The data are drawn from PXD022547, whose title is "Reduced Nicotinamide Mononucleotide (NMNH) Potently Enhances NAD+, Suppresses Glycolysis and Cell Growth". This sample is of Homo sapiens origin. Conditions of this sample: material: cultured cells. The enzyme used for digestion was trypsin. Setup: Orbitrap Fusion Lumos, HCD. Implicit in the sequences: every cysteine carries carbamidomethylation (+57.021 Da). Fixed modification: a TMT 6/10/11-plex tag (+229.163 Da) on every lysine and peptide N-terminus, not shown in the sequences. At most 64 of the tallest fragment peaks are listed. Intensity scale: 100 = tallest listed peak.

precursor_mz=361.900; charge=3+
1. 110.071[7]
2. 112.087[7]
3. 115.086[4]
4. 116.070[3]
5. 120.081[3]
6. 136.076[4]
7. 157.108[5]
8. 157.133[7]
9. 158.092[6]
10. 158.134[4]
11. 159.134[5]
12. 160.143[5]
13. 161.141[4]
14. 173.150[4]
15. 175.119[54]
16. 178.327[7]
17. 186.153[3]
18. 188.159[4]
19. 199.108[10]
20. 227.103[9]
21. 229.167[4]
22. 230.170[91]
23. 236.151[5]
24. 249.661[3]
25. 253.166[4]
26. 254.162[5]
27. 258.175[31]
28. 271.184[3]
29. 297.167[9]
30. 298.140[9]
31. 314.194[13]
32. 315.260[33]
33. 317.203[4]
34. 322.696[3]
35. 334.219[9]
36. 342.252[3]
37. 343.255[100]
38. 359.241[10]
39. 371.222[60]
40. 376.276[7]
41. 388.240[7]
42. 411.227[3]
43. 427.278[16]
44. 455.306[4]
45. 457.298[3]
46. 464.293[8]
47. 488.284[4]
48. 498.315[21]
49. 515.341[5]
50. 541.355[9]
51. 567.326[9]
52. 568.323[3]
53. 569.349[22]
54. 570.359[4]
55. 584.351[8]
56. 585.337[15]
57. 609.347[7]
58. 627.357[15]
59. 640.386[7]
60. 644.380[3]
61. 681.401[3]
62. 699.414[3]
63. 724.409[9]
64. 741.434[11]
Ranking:
1. IPEALRR [75%]
2. IPEAIRR [25%]
Mass alone cannot separate the I and L versions.
Measured neutral mass: 1082.678 Da
Peak assignments (first sequence):
1. 110.071[7] none
2. 112.087[7] imm. R-NH3
3. 115.086[4] none
4. 116.070[3] none
5. 120.081[3] none
6. 136.076[4] none
7. 157.108[5] y1-H2O+
8. 157.133[7] none
9. 158.092[6] y1-NH3+
10. 158.134[4] none
11. 159.134[5] none
12. 160.143[5] none
13. 161.141[4] none
14. 173.150[4] none
15. 175.119[54] y1+
16. 178.327[7] none
17. 186.153[3] none
18. 188.159[4] none
19. 199.108[10] internal PE-CO
20. 227.103[9] internal PE
21. 229.167[4] none
22. 230.170[91] whole tag
23. 236.151[5] none
24. 249.661[3] y4-NH3++
25. 253.166[4] none
26. 254.162[5] none
27. 258.175[31] y4++
28. 271.184[3] none
29. 297.167[9] none
30. 298.140[9] internal PEA
31. 314.194[13] y2-NH3+
32. 315.260[33] a1+
33. 317.203[4] none
34. 322.696[3] y5++
35. 334.219[9] none
36. 342.252[3] none
37. 343.255[100] b1+
38. 359.241[10] none
39. 371.222[60] y6++
40. 376.276[7] none
41. 388.240[7] none
42. 411.227[3] none
43. 427.278[16] y3-NH3+
44. 455.306[4] none
45. 457.298[3] none
46. 464.293[8] none
47. 488.284[4] none
48. 498.315[21] y4-NH3+
49. 515.341[5] y4+
50. 541.355[9] a3+
51. 567.326[9] internal PEALR
52. 568.323[3] none
53. 569.349[22] b3+
54. 570.359[4] none
55. 584.351[8] none
56. 585.337[15] none
57. 609.347[7] none
58. 627.357[15] y5-NH3+
59. 640.386[7] b4+
60. 644.380[3] y5+
61. 681.401[3] none
62. 699.414[3] none
63. 724.409[9] y6-NH3+
64. 741.434[11] y6+